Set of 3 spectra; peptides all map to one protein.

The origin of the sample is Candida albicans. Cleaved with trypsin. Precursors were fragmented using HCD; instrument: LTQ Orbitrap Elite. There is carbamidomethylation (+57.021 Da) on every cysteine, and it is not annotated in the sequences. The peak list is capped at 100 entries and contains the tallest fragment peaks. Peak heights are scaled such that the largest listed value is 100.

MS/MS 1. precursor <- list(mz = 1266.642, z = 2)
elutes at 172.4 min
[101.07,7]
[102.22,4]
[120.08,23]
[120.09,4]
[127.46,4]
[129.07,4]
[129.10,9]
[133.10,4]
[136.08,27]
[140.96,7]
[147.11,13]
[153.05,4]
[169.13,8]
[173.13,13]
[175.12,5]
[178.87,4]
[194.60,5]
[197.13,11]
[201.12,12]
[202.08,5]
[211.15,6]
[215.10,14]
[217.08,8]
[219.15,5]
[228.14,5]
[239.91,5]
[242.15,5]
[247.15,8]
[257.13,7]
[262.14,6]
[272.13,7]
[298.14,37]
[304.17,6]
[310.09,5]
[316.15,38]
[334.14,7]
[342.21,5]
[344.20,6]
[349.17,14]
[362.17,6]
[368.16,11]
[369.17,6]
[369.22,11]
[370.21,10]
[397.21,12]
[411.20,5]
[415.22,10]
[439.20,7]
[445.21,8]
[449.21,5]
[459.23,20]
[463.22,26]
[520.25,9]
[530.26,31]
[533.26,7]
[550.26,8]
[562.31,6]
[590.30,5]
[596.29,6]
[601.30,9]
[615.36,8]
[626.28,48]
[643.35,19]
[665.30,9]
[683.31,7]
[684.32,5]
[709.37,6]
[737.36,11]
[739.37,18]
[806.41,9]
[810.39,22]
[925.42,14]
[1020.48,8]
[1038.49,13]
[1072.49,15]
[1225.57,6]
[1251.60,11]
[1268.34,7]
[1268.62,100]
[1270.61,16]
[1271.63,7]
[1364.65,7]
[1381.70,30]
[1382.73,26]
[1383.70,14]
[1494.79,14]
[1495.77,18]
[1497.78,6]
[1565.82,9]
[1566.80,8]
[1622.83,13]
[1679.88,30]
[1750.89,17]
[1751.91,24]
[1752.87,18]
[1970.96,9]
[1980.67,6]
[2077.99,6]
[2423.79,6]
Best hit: VDTVFGYAGGAILPVFDAIYNSDK, very high, 99%
Ions assigned: 101.07 internal AG-28; 120.08 imm(F); 129.07 internal AG; 129.10 y1-18; 136.08 imm(Y); 147.11 y1; 169.13 internal PV-28; 173.13 internal TV-28; 197.13 internal PV; 201.12 internal TV; 202.08 internal NS; 211.15 internal LP; 215.10 b2; 217.08 internal DT; 219.15 internal VF-28; 242.15 internal GAI; 247.15 internal VF; 257.13 internal AGGA; 262.14 y2; 298.14 b3-18; 316.15 b3; 334.14 internal FDA; 344.20 internal PVF; 349.17 y3; 362.17 internal VFD; 368.16 internal FGY; 397.21 b4-18; 415.22 b4; 439.20 internal FGYA; 445.21 y4-18; 459.23 internal PVFD; 463.22 y4; 530.26 internal PVFDA; 601.30 b6-18; 626.28 y5; 643.35 internal PVFDAI; 739.37 y6; 810.39 y7; 925.42 y8; 1020.48 b11-18; 1038.49 b11; 1072.49 y9; 1251.60 y11-17; 1268.62 y11; 1364.65 y12-17; 1381.70 y12; 1494.79 y13; 1565.82 y14; 1622.83 y15; 1679.88 y16; 1750.89 y17; 1751.91 y17 iso1; 1970.96 y19

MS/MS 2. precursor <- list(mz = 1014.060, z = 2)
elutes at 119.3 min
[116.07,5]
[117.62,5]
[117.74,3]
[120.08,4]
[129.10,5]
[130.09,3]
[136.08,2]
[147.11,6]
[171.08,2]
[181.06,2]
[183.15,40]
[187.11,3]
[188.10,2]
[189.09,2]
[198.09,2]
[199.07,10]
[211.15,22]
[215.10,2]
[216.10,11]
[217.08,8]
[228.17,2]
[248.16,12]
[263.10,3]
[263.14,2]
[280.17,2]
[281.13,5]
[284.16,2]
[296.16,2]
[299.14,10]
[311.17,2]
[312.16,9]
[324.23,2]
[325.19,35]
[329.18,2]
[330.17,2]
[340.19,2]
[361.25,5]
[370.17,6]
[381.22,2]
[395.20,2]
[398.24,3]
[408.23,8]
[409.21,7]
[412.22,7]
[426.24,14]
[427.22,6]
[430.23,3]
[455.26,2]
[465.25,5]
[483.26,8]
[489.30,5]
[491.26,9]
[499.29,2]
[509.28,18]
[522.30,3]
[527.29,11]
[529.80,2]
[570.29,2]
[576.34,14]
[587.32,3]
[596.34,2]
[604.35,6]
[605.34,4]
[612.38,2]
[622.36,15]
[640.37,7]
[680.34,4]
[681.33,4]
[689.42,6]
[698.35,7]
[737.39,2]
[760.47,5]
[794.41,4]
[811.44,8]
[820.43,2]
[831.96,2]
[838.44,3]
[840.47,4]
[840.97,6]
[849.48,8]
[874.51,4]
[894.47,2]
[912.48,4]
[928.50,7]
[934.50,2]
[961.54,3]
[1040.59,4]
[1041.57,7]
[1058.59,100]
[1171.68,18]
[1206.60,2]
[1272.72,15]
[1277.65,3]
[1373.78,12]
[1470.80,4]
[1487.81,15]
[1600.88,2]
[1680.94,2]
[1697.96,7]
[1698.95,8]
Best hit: ESIPINTTLPSNALSQITK, very high, 99%
Ions assigned: 129.10 y1-18; 130.09 y1-17; 147.11 y1; 183.15 internal IP-28; 188.10 internal NT-28; 189.09 a2; 198.09 internal NT-18; 199.07 b2-18; 211.15 internal IP; 216.10 internal NT; 217.08 b2; 248.16 y2; 281.13 internal PSN-18; 299.14 internal PSN; 311.17 internal INT-18; 312.16 b3-18; 324.23 internal IPI; 325.19 internal PIN; 329.18 internal INT; 330.17 b3; 361.25 y3; 370.17 internal PSNA; 409.21 b4-18; 412.22 internal LPSN; 426.24 internal PINT; 427.22 b4; 430.23 internal INTT; 483.26 internal PSNAL; 489.30 y4; 522.30 b5-18; 527.29 internal PINTT; 529.80 y10^2+; 570.29 internal PSNALS; 576.34 y5; 640.37 internal PINTTL; 689.42 y6; 737.39 b7-18; 760.47 y7; 838.44 b8-18; 840.47 y16-18^2+; 840.97 y16-17^2+; 849.48 y16^2+; 874.51 y8; 961.54 y9; 1040.59 y10-18; 1041.57 y10-17; 1058.59 y10; 1171.68 y11; 1272.72 y12; 1373.78 y13; 1470.80 y14-17; 1487.81 y14; 1697.96 y16

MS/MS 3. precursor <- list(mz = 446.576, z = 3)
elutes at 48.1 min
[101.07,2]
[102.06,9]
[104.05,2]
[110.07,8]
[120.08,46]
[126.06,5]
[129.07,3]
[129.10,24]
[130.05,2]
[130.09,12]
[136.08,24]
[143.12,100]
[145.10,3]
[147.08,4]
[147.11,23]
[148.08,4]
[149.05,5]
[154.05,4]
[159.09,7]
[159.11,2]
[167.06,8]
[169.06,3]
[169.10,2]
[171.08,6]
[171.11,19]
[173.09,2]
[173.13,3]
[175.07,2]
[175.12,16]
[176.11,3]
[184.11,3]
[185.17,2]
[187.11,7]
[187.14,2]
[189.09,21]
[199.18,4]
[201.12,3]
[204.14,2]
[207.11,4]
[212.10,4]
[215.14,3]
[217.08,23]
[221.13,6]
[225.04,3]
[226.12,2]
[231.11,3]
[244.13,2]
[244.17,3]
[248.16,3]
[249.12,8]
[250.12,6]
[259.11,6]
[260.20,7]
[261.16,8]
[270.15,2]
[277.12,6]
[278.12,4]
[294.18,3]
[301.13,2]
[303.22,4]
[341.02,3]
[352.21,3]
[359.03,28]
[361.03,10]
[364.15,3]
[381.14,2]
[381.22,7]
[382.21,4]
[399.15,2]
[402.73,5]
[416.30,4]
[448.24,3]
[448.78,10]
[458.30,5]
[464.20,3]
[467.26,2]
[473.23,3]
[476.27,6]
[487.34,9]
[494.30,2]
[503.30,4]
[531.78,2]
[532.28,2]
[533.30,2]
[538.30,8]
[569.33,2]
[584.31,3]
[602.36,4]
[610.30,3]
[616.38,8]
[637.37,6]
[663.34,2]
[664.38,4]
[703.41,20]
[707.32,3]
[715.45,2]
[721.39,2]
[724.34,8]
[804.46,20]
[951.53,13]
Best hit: AVSEFTSEAIKR, very high, 99%
Ions assigned: 102.06 imm(E); 120.08 imm(F); 143.12 a2; 171.11 b2; 175.12 y1; 303.22 y2; 352.21 y6^2+; 364.15 internal SEF; 402.73 y7^2+; 416.30 y3; 467.26 y8-18^2+; 476.27 y8^2+; 487.34 y4; 531.78 y9-18^2+; 532.28 y9-18^2+ iso1; 584.31 y10^2+; 616.38 y5; 703.41 y6; 804.46 y7; 951.53 y8

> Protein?
Acetolactate synthase (ILV2, A0A1D8PJF9).

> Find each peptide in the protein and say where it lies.
VDTVFGYAGGAILPVFDAIYNSDK (103-126), ESIPINTTLPSNALSQITK (256-274), AVSEFTSEAIKR (276-287).

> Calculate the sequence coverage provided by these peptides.
55 of 683 residues (8%).